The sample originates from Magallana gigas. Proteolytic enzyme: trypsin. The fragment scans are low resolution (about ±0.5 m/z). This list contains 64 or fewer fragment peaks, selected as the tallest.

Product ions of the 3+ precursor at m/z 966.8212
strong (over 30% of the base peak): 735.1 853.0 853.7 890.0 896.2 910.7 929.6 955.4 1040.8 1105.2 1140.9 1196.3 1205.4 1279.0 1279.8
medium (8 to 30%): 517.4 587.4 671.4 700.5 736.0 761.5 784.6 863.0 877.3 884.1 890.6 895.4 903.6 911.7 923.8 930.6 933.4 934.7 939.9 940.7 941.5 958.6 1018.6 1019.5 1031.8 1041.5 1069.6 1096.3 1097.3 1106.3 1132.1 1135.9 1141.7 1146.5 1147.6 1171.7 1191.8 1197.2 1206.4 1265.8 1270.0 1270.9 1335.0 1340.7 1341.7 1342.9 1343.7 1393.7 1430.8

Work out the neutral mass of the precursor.
2897.442 Da [(m/z − 1.00728) × 3].

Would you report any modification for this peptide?
Negative.

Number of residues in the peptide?
Residues: 24.

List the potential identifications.
ITQFEAEFLDHVKGHQQEMLTQIR
Reliability: 99%

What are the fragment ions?
517.4 y4; 761.5 y6; 890.6 y7; 1018.6 y8; 1146.5 y9; 1340.7 y11; 735.1 y12++; 784.6 y13++; 910.7 y15++; 1040.8 y17++; 1105.2 y18++; 1140.9 y19++; 1205.4 y20++; 1279.0 y21++; 1342.9 y22++; 1393.7 y23++; 1430.8 b12; 877.3 b15++; 941.5 b16++; 1069.6 b18++; 1191.8 b20++; 853.0 y14++ or y21+++; 1147.6 y9 isotope